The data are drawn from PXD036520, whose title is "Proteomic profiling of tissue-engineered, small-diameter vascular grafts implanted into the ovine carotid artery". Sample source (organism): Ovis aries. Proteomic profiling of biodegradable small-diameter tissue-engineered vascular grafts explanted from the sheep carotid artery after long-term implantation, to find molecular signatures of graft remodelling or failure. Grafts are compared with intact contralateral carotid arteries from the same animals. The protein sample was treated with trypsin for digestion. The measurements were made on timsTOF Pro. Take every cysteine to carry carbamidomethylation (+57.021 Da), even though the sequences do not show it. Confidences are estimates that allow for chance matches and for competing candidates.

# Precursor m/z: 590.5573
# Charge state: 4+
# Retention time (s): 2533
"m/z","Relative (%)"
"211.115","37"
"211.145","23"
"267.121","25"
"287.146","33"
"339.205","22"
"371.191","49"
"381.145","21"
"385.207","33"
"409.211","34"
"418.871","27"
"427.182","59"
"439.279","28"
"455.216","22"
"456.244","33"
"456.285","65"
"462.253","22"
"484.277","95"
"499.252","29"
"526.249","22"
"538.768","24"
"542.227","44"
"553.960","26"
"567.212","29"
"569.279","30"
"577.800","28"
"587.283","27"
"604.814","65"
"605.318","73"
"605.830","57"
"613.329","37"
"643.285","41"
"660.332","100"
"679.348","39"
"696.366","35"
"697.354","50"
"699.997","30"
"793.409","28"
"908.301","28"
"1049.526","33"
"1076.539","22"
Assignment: VGIDVPDVDIQGPDWHLKMPK
Est. probability: 90%
Calculated mass: 2358.2042 Da
Matched intensity: 42%
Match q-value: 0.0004
Residues the ladder does not order: V1-I3, P6-D7, V8-Q11, G12-K21
Matched peaks: 385.207 (b4), 427.182 (int(DVPD)), 456.244 (int(VDIQ)), 456.285 (a5), 484.277 (b5), 604.814 (y10(2+)), 605.318 (y10(2+) iso1), 660.332 (y11-NH3(2+)), 696.366 (b7), 697.354 (y18(3+)), 1049.526 (b19-H2O(2+))